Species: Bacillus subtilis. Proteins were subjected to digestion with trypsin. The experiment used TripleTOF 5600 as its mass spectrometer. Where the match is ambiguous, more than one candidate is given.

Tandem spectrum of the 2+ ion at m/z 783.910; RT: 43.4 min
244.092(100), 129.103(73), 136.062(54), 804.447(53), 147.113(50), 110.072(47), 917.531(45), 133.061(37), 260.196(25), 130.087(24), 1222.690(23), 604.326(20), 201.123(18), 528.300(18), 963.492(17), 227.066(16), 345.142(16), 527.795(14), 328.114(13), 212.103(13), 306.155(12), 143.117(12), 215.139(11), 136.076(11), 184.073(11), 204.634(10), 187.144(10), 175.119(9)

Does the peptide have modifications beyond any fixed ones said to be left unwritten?
No.

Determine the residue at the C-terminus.
Lysine, K.

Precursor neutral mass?
Mass (neutral) 1565.805 Da, computed as (m/z − 1.00728) × 2.

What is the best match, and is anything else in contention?
DQTPAHLSLSQELK, 99%

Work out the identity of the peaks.
H immonium: 110.072
y1-H2O: 129.103
y1-NH3: 130.087
y1: 147.113
LS internal: 201.123
b2-NH3: 227.066
b2: 244.092
y2: 260.196
PAH internal: 306.155
b3-NH3: 328.114
b3: 345.142
y9^2+: 527.795
y9^2+ M+1: 528.300
y5: 604.326
y7: 804.447
y8: 917.531
b9: 963.492
y11: 1222.690

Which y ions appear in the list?
y1, y2, y5, y7, y8, y9 and y11.